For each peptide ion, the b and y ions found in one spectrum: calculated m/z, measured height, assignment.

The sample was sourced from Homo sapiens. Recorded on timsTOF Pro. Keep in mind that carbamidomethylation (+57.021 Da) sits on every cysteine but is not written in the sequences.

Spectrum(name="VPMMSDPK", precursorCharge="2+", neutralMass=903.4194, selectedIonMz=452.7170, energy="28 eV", mz_array=[244.17,328.17,446.22,577.27,661.27,708.31,805.36], intensity_array=[100,63,78,79,84,10,12], annotation=["y2","b3","y4","y5","b6","y6","y7"])

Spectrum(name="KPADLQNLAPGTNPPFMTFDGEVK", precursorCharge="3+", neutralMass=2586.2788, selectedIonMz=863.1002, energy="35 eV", mz_array=[384.21,525.30,603.83,634.30,660.85,691.33,694.34,709.38,795.39,818.89,854.41,880.49,951.53,1105.60,1170.55,1171.56,1206.65,1267.60,1320.69,1636.77], intensity_array=[64,47,6,100,51,50,41,54,31,46,52,48,10,30,25,41,30,30,16,24], annotation=["b7 2+","b5","b12 2+","y11 2+","b13 2+","y12 2+","y6","b14 2+","y7","y15 2+","y16 2+","b8","b9","b11","y10","b22 2+","b12","y11","b13","y15"])

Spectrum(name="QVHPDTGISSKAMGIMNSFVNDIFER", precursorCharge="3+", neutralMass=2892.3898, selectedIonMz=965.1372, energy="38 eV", mz_array=[365.19,451.23,577.27,611.31,676.84,686.32,735.34,761.89,793.38,827.41,848.43,1023.49,1039.52,1126.55,1165.55,1265.11,1333.64,1371.64], intensity_array=[42,47,64,100,94,72,83,66,28,96,43,47,74,32,51,64,58,31], annotation=["b3","y3","b5","b12 2+","b13 2+","y11 2+","b7","b15 2+","y6","b16 2+","b8","y18 2+","y8","y9","b22 2+","y23 2+","y24 2+","y11"])

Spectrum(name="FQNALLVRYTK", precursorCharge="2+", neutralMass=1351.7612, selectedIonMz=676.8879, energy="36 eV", mz_array=[276.13,390.18,411.22,461.21,567.32,574.30,666.39,687.38,779.48,786.45,892.56,942.55,963.60,1077.64,1105.62,1205.70,1206.66], intensity_array=[17,44,13,37,57,18,94,8,33,14,96,30,39,100,13,20,12], annotation=["b2","b3","y3","b4","y4","b5","y5","b6","y6","b7","y7","b8","y8","y9","b9","y10","b10"])

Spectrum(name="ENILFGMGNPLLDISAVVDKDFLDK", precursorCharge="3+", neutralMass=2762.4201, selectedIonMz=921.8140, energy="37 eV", mz_array=[244.09,357.18,470.26,617.33,674.35,765.41,805.39,862.41,894.49,951.51,979.51,980.03,1045.55,1074.06,1078.58,1147.59,1204.13,1236.65], intensity_array=[100,68,59,54,75,43,41,84,51,61,31,61,39,91,69,39,55,11], annotation=["b2","b3","b4","b5","b6","y6","b7","b8","y16 2+","y17 2+","y8","y18 2+","y19 2+","y20 2+","y9","y21 2+","y22 2+","y11"])

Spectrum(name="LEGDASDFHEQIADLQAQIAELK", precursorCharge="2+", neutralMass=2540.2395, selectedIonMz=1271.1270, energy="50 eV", mz_array=[573.36,688.28,772.46,900.51,972.41,1013.60,1199.66], intensity_array=[100,47,9,16,62,38,26], annotation=["y5","b7","y7","y8","b9","y9","y11"])

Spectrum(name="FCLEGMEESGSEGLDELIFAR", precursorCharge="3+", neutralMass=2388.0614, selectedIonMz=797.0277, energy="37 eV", mz_array=[308.11,393.22,421.19,506.31,550.23,607.25,619.39,625.32,738.29,748.44,826.39,863.46,867.34,976.55,996.38,1033.57,1083.41,1162.61,1413.53], intensity_array=[98,83,94,100,83,48,70,86,95,93,76,97,25,38,68,47,19,30,22], annotation=["b2","y3","b3","y4","b4","b5","y5","y11 2+","b6","y6","y15 2+","y7","b7","y8","b8","y9","b9","y10","b13"])

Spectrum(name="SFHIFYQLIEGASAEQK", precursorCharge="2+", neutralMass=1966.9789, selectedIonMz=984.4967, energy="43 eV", mz_array=[275.17,372.17,404.21,475.25,485.25,562.28,632.32,633.32,690.34,795.38,819.38,923.44,932.47,1045.55,1173.61,1336.67,1406.71,1693.82], intensity_array=[44,100,24,31,17,21,24,40,19,37,14,14,27,8,29,37,25,16], annotation=["y2","b3","y3","y4","b4","y5","b5","y6","y7","b6","y8","b7","y9","y10","y11","y12","b12","b15"])

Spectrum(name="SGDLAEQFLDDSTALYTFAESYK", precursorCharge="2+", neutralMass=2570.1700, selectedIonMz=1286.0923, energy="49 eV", mz_array=[444.21,701.31,845.40,1121.55,1278.55], intensity_array=[97,100,57,88,65], annotation=["b5","b7","y7","y9","b12"])

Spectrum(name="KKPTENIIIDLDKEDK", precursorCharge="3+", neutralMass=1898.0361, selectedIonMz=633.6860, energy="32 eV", mz_array=[349.70,391.18,406.24,462.78,488.25,519.28,584.34,633.38,634.30,658.36,698.38,722.88,747.39,811.47,819.46,821.93,862.42,876.97,885.98,924.55,975.50,1088.58,1152.66], intensity_array=[69,49,70,70,91,71,44,13,45,62,51,45,43,43,45,100,33,69,63,68,86,38,30], annotation=["b6 2+","y3","b7 2+","b8 2+","y8 2+","y4","b5","b11 2+","y5","y11 2+","b6","y12 2+","y6","b7","b14 2+","y14 2+","y7","b15 2+","y15 2+","b8","y8","y9","b10"])

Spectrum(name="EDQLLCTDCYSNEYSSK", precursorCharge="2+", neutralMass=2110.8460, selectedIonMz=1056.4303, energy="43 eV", mz_array=[234.14,373.14,484.24,486.22,599.30,727.33,759.33,814.36,860.38,975.41,1137.45,1252.48,1353.53,1385.53,1513.56,1626.64,1628.62], intensity_array=[43,100,53,77,48,40,34,41,62,89,45,47,64,32,50,6,23], annotation=["y2","b3","y4","b4","b5","y6","b6","y7","b7","b8","y9","y10","y11","b11","y12","y13","b13"])